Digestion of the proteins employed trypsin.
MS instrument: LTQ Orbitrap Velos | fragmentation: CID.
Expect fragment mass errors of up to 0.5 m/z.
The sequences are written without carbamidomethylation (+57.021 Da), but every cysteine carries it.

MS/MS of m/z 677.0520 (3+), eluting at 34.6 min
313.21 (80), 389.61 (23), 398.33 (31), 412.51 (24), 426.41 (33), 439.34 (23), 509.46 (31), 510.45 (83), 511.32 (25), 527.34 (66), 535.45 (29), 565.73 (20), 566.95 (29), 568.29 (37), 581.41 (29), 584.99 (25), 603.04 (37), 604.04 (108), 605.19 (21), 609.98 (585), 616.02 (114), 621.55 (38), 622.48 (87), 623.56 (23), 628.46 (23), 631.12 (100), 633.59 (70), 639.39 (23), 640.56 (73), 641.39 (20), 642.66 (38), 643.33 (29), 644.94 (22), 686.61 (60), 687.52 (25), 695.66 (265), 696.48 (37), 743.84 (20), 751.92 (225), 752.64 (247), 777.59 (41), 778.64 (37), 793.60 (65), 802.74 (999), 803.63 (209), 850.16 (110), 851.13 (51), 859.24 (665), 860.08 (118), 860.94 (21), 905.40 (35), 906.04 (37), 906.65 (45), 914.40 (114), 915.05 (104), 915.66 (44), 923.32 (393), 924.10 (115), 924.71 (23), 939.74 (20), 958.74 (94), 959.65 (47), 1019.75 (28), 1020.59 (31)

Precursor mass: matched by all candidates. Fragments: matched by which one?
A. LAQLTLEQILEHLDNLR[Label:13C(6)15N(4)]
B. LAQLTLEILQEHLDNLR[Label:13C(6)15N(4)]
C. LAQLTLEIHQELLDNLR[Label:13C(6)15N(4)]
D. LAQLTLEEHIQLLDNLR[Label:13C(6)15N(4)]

A - LAQLTLEQILEHLDNLR[Label:13C(6)15N(4)]. Matched b and y ions by option: 18 for A, 15 for B, 14 for C and 12 for D.

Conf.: 0.99
Fragment ions:
313.21 b_3
426.41 b_4
510.45 y_8^2
616.02 y_15^3
631.12 y_10^2
695.66 y_11^2 or b_12^2
751.92 y_12^2 or b_13^2
777.59 y_6
802.74 y_13^2
850.16 y_14-18^2
859.24 y_14^2
906.65 y_7
923.32 y_15^2 or b_16^2
958.74 y_16^2
1019.75 y_8